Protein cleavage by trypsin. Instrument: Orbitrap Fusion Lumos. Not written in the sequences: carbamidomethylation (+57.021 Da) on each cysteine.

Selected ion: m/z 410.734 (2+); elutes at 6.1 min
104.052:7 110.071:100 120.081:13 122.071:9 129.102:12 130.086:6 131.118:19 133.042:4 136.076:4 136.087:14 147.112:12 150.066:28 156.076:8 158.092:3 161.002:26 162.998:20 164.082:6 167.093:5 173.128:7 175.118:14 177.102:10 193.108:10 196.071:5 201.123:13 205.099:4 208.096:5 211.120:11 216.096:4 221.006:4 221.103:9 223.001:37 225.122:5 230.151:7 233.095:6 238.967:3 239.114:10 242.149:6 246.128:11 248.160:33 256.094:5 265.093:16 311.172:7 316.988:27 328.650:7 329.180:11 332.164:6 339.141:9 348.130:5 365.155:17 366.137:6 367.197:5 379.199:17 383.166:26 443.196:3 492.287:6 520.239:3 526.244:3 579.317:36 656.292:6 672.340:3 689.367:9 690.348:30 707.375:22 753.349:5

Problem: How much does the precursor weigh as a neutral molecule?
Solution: By the relation M = (m/z − 1.00728) × 2, M is 819.453 Da.

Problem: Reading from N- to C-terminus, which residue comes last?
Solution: K (lysine).

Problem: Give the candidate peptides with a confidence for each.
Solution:
1) IQSLMTK: 99%

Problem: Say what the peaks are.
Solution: immonium M (104.052), y_1-H2O+ (129.102), y_1-NH3+ (130.086), y_1+ (147.112), b_2-NH3+ (225.122), y_2-H2O+ (230.151), b_2+ (242.149), y_2+ (248.160), b_3-H2O+ (311.172), b_3+ (329.180), internal-SLM (332.164), y_3+ (379.199), y_4+ (492.287), y_5+ (579.317), y_6-H2O+ (689.367), y_6-NH3+ (690.348), y_6+ (707.375)

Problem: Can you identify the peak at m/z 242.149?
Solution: The m/z 242.149 peak is b_2+, meaning the first 2 residues (IQ), charge 1+.

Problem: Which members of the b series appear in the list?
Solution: b2 and b3.

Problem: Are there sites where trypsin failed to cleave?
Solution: No site was missed.